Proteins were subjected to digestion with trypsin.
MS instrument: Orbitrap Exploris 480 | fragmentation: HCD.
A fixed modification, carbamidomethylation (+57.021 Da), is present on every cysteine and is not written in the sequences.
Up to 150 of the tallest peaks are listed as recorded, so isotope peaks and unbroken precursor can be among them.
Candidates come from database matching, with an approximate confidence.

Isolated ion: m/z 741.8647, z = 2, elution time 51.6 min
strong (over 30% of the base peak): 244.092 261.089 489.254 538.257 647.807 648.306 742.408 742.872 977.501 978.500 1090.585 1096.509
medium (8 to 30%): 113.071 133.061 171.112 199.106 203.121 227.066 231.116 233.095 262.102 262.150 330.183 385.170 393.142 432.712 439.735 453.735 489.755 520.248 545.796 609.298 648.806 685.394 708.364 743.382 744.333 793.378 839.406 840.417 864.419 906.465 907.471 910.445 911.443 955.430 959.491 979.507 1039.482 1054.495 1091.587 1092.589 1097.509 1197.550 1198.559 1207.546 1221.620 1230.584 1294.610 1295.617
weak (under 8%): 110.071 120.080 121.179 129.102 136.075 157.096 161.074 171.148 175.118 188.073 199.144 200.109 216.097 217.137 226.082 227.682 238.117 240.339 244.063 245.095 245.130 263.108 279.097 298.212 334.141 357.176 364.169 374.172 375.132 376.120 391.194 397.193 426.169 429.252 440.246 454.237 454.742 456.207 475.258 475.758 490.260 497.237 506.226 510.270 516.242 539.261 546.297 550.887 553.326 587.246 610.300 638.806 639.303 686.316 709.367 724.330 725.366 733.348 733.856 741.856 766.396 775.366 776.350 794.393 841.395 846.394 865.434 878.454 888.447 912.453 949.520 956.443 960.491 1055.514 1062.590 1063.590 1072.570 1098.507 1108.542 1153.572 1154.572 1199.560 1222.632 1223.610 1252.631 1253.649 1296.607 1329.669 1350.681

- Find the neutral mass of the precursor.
  The value is 1481.715 Da, the product of (m/z − 1.00728) and 2.

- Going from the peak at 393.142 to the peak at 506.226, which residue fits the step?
  Spacing 113.084 -> leucine or isoleucine (L/I), residue mass 113.084.

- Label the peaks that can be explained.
  133.061 y1 +N; 262.102 y2 +E; 393.142 y3 +M; 506.226 y4 +I; 171.112 b2 +IG; 538.257 b5 +EHT; 793.378 b8 +PSA; 397.193 b8(2+); 906.465 b9 +L; 453.735 b9(2+); 977.501 b10 +A; 489.254 b10(2+); 1090.585 b11 +I; 545.796 b11(2+); 1221.620 b12 +M; 244.092 y2-H2O; 375.132 y3-H2O; 1294.610 y12-H2O; 647.807 y12-H2O(2+); 520.248 b5-H2O; 775.366 b8-H2O; 888.447 b9-H2O; 959.491 b10-H2O; 1072.570 b11-H2O; 1062.590 a11; 733.348 p-NH3(2+); 199.106 internal TP; 217.137 internal IM-CO; 233.095 internal ME-CO; 245.130 internal IM; 261.089 internal ME; 298.212 internal LAI; 357.176 internal TPSA; 374.172 internal IME; 429.252 internal LAIM; 440.246 internal PSALA; 110.071 imm(H); 200.109 internal TP M+1; 245.095 y2-H2O M+1; 263.108 y2 M+1; 454.237 b9(2+) M+1; 454.742 b9(2+) M+2; 489.755 b10(2+) M+1; 490.260 b10(2+) M+2; 539.261 b5 M+1; 546.297 b11(2+) M+1; 648.306 y12-H2O(2+) M+1; 648.806 y12-H2O(2+) M+2; 733.856 p-NH3(2+) M+1; 907.471 b9 M+1; 960.491 b10-H2O M+1; 978.500 b10 M+1; 979.507 b10 M+2; 1063.590 a11 M+1; 1091.587 b11 M+1; 1092.589 b11 M+2; 1222.632 b12 M+1; 1295.617 y12-H2O M+1

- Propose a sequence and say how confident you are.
  1) IGEHTPSALAIMEN - 0.99

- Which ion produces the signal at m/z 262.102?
  The signal at m/z 262.102 corresponds to y2, namely the last 2 residues (EN), charge 1+.

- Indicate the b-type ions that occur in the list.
  b2, b5, b8, b9, b10, b11 and b12.